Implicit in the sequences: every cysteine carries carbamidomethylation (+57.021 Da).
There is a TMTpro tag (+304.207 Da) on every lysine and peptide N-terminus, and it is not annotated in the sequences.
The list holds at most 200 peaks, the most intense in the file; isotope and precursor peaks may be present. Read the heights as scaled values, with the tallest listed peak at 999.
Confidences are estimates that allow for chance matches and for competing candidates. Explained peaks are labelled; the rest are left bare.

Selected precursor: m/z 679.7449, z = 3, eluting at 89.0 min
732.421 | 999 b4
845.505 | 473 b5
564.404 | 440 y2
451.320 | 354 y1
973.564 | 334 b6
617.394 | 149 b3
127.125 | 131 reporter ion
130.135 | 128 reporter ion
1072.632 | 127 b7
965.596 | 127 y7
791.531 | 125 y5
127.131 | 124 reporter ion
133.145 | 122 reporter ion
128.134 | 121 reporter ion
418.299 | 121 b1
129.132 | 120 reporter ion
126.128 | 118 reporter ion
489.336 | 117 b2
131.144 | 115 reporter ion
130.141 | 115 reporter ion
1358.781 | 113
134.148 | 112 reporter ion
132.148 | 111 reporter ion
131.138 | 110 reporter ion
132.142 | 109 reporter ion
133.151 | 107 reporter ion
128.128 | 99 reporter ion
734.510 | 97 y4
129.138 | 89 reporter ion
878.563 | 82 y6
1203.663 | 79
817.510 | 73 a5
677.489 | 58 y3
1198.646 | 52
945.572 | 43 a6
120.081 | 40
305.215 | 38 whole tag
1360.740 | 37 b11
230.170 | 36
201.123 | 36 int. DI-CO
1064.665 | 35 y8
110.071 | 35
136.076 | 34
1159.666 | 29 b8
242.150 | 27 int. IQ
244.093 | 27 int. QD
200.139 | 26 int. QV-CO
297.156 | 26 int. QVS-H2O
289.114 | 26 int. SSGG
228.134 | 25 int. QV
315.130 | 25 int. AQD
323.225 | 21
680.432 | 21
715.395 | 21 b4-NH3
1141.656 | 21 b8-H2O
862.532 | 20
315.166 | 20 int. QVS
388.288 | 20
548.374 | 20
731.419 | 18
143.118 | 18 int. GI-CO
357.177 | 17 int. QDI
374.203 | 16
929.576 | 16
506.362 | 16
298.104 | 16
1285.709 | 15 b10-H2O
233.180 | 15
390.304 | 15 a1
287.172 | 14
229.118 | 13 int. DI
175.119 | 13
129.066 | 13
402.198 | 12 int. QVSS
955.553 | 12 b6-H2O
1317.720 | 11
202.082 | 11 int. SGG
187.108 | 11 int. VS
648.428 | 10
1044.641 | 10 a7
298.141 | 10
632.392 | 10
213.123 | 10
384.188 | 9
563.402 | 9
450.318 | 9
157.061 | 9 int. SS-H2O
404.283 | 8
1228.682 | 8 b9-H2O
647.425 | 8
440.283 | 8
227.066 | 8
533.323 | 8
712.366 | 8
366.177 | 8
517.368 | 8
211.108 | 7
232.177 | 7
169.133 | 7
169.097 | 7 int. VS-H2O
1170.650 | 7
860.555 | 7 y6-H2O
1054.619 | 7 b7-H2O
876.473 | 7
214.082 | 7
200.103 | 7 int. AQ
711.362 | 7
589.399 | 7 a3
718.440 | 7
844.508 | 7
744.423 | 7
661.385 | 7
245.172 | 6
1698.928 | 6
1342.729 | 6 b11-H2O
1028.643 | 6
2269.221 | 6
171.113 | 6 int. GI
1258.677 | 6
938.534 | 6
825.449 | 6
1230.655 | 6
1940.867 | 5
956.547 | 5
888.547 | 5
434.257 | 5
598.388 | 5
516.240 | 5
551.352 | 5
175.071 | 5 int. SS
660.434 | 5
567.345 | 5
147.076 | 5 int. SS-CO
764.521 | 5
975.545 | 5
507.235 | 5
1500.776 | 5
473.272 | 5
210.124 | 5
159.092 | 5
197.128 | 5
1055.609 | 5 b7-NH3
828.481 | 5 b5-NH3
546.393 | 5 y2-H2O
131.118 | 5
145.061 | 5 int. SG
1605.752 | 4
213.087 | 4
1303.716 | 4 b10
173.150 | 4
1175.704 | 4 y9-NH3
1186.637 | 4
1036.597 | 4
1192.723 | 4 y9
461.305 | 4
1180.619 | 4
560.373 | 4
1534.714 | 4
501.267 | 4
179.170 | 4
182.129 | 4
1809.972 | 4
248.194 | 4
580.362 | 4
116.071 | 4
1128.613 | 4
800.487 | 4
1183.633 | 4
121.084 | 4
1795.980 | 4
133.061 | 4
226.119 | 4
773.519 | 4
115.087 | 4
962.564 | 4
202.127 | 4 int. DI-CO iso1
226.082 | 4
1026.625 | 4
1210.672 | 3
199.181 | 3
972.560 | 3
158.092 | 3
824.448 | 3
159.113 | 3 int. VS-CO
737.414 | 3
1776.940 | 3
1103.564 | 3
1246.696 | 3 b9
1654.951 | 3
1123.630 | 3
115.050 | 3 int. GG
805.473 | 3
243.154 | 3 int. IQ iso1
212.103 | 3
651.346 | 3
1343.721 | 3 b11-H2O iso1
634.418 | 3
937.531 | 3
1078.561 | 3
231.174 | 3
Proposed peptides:
- LAQDIQVSSGGILK	0.99
Modified residues: only the fixed ones; Formula: C78[13C]14H159N19[15N]4O27; Calculated monoisotopic mass: 2036.2127 Da; Error: +0.1 ppm; Matched intensity: 84%; Taxon: Rattus norvegicus
Likely interfering peptide: YQDILVFR [z=2] - y1 175.119, y5 647.425, b3 711.362, b4 824.448, b5 937.531, b6 1036.597

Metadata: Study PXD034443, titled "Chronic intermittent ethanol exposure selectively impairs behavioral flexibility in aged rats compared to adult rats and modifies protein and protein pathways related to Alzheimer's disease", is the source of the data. The sample material stems from Rattus norvegicus. Proteins were digested with trypsin. MS instrument: Q Exactive HF.